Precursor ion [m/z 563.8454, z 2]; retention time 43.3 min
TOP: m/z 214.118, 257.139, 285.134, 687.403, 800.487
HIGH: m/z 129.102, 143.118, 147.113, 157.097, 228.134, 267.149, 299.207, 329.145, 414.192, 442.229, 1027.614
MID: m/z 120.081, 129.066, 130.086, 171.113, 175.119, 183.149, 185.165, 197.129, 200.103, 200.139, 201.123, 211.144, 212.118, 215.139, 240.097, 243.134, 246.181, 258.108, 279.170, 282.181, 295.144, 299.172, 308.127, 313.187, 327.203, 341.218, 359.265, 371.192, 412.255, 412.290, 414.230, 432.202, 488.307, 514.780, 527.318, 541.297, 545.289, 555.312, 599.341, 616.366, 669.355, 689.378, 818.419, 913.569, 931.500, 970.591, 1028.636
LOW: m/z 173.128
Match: VGGILAQEIVK [confident]
Modified residues: none
Formula: C51H91N13O15
Bonds covered: 10 of 10
From protein: SUMO-activating enzyme subunit 1 (SAE1, Q9UBE0)
Protein positions: 306-316
Measured neutral mass: 1125.676 Da
Stretches of unproven order: none
Fragment annotation:
- 129.102: a_2
- 130.086: y_1-NH3
- 147.113: y_1
- 157.097: b_2
- 214.118: b_3
- 228.134: int GGI
- 246.181: y_2
- 299.207: a_4
- 313.187: int LAQ
- 327.203: b_4
- 329.145: int AQE
- 341.218: int GGIL
- 359.265: y_3
- 371.192: int QEI
- 442.229: int LAQE
- 488.307: y_4
- 599.341: y_5-NH3
- 616.366: y_5
- 687.403: y_6
- 800.487: y_7
- 913.569: y_8
- 970.591: y_9
- 1027.614: y_10

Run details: The analysed material came from Homo sapiens. Sample conditions: clinical group: histologically normal; time: adult; material: monocytes; extract: basic reversed-phase peptide fractionation; method: basic reversed-phase fractionation, LTQ Orbitrap Elite; fraction: 23. Fragmentation mode: HCD.